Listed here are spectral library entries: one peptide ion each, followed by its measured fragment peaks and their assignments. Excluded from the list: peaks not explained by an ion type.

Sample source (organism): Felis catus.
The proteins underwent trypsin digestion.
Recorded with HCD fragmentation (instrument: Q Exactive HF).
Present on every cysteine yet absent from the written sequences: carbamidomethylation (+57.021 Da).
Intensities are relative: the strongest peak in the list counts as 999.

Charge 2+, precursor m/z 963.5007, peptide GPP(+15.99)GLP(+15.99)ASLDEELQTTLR
155.082 | 280 [b2+]
157.097 | 47 [P(+15.99)A-CO internal]
171.077 | 100 [P(+15.99)G internal]
175.119 | 84 [y1+]
183.113 | 33 [PP(+15.99)-CO internal]
185.093 | 46 [P(+15.99)A internal]
201.123 | 41 [SL internal]
211.108 | 53 [PP(+15.99) internal]
215.140 | 32 [TL internal]
268.130 | 114 [b3+]
272.125 | 52 [P(+15.99)AS internal]
284.160 | 48 [P(+15.99)GL internal]
297.156 | 42 [a4+]
325.151 | 301 [b4+]
381.216 | 59 [PP(+15.99)GL internal]
410.241 | 373 [a5+]
420.226 | 58 [b5-H2O+]
438.236 | 333 [b5+]
490.305 | 41 [y4+]
500.236 | 35 [EELQ internal]
618.357 | 34 [y5+]
731.444 | 66 [y6+]
744.882 | 30 [y13++]
860.484 | 54 [y7+]
934.992 | 50 [y17++]
989.526 | 166 [y8+]
1104.554 | 119 [y9+]
1217.637 | 60 [y10+]
1304.665 | 104 [y11+]
1375.716 | 59 [y12+]
1470.762 | 45 [y13-H2O+]
1471.737 | 39 [y13-NH3+]
1488.758 | 999 [y13+]
1658.847 | 69 [y15+]
1771.916 | 328 [y16+]
Confidence: high, 90%

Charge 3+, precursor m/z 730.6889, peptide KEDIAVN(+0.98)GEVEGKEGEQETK
171.113 | 172 [AV internal]
186.124 | 280 [GK internal]
187.071 | 294 [GE internal]
201.123 | 255 [DI-CO internal]
229.118 | 605 [DI internal]
230.150 | 209 [a2+]
240.135 | 848 [b2-H2O+]
245.077 | 272 [ED internal]
248.161 | 983 [y2+]
258.144 | 488 [b2+]
272.124 | 324 [VN(+0.98)G internal]
286.141 | 557 [AVN(+0.98) internal]
300.155 | 506 [DIA internal]
340.153 | 183 [EDI-H2O internal]
343.159 | 182 [AVN(+0.98)G internal]
355.162 | 194 [b3-H2O+]
356.147 | 255 [b3-NH3+]
358.159 | 226 [EDI internal]
373.172 | 588 [b3+]
503.246 | 305 [y9++]
505.260 | 260 [y4+]
557.291 | 325 [b5+]
567.765 | 181 [y10++]
617.301 | 222 [y11++]
656.364 | 623 [b6+]
691.323 | 919 [y6+]
767.848 | 299 [y14++]
802.353 | 300 [y7-H2O+]
817.387 | 540 [y15++]
820.364 | 862 [y7+]
852.906 | 181 [y16++]
957.453 | 326 [b9+]
1005.490 | 999 [y9+]
1056.533 | 172 [b10+]
1134.518 | 832 [y10+]
1419.683 | 207 [y13+]
Confidence: high, 95%